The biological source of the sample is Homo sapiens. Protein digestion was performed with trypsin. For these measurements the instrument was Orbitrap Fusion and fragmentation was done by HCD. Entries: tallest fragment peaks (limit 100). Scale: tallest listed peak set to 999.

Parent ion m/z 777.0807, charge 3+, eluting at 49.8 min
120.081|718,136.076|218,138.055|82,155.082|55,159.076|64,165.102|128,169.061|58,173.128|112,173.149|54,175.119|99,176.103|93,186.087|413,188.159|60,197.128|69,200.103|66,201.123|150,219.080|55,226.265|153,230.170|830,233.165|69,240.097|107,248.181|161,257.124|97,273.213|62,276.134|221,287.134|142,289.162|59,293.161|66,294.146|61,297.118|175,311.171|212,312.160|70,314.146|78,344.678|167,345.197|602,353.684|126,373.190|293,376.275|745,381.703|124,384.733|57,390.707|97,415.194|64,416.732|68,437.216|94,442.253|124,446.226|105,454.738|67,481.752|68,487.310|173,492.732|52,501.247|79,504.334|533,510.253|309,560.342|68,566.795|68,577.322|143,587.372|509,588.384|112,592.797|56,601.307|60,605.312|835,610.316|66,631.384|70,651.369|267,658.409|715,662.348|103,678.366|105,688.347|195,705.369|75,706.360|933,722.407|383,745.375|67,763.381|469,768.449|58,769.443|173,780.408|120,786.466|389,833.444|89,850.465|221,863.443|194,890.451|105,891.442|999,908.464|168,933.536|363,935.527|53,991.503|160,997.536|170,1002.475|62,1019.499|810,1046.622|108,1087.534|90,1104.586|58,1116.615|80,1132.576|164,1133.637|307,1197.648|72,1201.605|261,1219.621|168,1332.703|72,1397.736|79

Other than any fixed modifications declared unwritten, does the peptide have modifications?
Yes. To report: a TMT 6/10/11-plex tag on the N-terminus, oxidation on M14 and a TMT 6/10/11-plex tag on K16.

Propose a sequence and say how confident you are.
(tmt)-DPYTGQQISLFQAM(ox)QK(tmt)
Certainty: confident

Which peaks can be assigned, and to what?
- y1, 376.275
- y2, 504.334
- y3, 651.369
- y4, 722.407
- y5, 850.465
- y6, 997.536
- y8, 1197.648
- y15^3+, 662.348
- b1, 345.197
- b2, 442.253
- b3, 605.312
- b4, 706.360
- b5, 763.381
- b6, 891.442
- b7, 1019.499
- b8, 1132.576
- b9, 1219.621
- b10, 1332.703
- y2-17, 487.310
- y3-64, 587.372
- y4-64, 658.409
- y5-64, 786.466
- y5-17, 833.444
- y6-64, 933.536
- y7-64, 1046.622
- b4-18, 688.347
- b5-18, 745.375
- b7-17, 1002.475
- b9-18, 1201.605
- a3, 577.322
- a4, 678.366
- a6, 863.443
- a7, 991.503
- a8, 1104.586
- int TG, 159.076
- int IS-28, 173.128
- int GQ, 186.087
- int QA, 200.103
- int IS, 201.123
- int AM(ox), 219.080
- int QQ, 257.124
- int FQ, 276.134
- int TGQ, 287.134
- int GQQ, 314.146
- int TGQQ, 415.194
- imm. F, 120.081
- imm. Y, 136.076
- tag ion, 230.170